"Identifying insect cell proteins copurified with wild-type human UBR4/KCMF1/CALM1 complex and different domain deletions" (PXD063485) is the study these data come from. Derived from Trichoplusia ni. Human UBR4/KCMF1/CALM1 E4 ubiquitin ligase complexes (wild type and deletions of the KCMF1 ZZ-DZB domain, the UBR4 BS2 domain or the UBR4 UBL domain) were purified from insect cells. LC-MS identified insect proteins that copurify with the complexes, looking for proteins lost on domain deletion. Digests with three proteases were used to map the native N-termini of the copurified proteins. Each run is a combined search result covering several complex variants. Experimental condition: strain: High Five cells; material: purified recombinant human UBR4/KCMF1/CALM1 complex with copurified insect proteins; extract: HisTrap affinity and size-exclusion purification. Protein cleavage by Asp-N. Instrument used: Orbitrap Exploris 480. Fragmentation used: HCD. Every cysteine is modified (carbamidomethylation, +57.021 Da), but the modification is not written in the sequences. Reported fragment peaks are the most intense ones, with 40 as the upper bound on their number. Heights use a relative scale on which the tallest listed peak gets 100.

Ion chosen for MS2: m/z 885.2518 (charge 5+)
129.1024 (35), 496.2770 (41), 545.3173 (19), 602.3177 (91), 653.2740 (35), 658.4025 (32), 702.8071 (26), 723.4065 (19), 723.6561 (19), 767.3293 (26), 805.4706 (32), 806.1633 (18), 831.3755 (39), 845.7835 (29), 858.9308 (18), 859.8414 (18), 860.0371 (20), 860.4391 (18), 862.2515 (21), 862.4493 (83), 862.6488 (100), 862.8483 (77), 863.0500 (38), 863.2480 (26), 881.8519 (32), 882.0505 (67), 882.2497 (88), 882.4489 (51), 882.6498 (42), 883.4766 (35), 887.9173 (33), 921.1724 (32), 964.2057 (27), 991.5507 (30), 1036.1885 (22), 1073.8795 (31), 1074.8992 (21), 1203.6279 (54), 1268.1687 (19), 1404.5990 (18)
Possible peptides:
* DKRAGECTEEEVEKIITIMSNPRQYKIPDWFLNRQK (0.90)
Modified residues: only the fixed ones; Monoisotopic mass: 4421.2260 Da; Error: -0.8 ppm; Matched intensity: 81%; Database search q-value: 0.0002; Observed mass: 4421.223 Da
Peak assignments: 129.1024 (y1-18) | 496.2770 (y7^2) | 545.3173 (y4) | 602.3177 (y9^2) | 653.2740 (b11^2) | 658.4025 (y5) | 702.8071 (b12^2) | 767.3293 (b13^2) | 805.4706 (y6) | 831.3755 (b14^2) | 845.7835 (y20^3) | 862.2515 (y35^5) | 862.4493 (y35^5 iso1) | 862.6488 (y35^5 iso2) | 862.8483 (y35^5 iso3) | 881.8519 (p-17^5) | 882.0505 (p-17^5 iso1) | 882.2497 (p-17^5 iso2) | 882.4489 (p-17^5 iso3) | 883.4766 (y21^3) | 887.9173 (b15^2) | 921.1724 (y22^3) | 991.5507 (y7) | 1036.1885 (b26^3) | 1073.8795 (b27^3) | 1203.6279 (y9) | 1268.1687 (y20^2) | 1404.5990 (b12)